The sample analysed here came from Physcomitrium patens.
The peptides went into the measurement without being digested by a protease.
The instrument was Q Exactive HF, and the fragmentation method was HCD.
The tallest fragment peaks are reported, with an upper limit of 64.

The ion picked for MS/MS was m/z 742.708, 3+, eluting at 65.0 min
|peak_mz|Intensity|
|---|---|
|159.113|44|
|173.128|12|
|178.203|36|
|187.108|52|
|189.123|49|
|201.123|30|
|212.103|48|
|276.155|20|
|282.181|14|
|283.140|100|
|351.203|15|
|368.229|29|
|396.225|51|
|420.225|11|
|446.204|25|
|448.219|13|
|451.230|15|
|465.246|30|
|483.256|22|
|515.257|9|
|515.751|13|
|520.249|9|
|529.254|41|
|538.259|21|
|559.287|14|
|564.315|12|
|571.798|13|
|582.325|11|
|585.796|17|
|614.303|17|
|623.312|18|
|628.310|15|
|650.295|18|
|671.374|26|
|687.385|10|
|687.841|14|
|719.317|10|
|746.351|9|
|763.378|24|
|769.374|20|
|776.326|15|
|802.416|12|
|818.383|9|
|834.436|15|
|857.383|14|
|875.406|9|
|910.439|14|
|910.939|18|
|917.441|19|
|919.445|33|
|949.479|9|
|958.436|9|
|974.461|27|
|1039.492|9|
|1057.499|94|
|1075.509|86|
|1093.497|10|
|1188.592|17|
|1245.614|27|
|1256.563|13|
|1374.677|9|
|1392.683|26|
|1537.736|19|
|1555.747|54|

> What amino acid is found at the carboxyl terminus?
Alanine, symbol A.

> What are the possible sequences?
{"VTVKMGADDGTLGFYPNAISVA": "99%"}

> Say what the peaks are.
- y2 +VA, 189.12
- y3 +S, 276.16
- y7, 671.37
- y8 +Y, 834.44
- b2 +VT, 201.12
- b7, 687.39
- b8 +D, 802.42
- b9 +D, 917.44
- b10 +G, 974.46
- b11 +T, 1075.51
- b11²⁺, 538.26
- b12 +L, 1188.59
- b13 +G, 1245.61
- b13²⁺, 623.31
- b14 +F, 1392.68
- b15 +Y, 1555.75
- b18²⁺ +PNA, 919.45
- b3-H2O, 282.18
- b11-H2O, 1057.50
- b11-H2O²⁺, 529.25
- b12-H2O²⁺, 585.80
- b13-H2O²⁺, 614.30
- b14-H2O, 1374.68
- b14-H2O²⁺, 687.84
- b15-H2O, 1537.74
- b15-H2O²⁺, 769.37
- b16-NH3²⁺, 818.38
- b17-NH3²⁺, 875.41
- b18-H2O²⁺, 910.44
- a2, 173.13
- internal-SV-CO, 159.11
- internal-SV, 187.11
- internal-PN, 212.10
- internal-PNA, 283.14
- internal-PNAI, 396.23
- internal-YPNA, 446.20
- internal-PNAIS, 483.26
- internal-PNAISV, 582.33
- b18-H2O²⁺+i, 910.94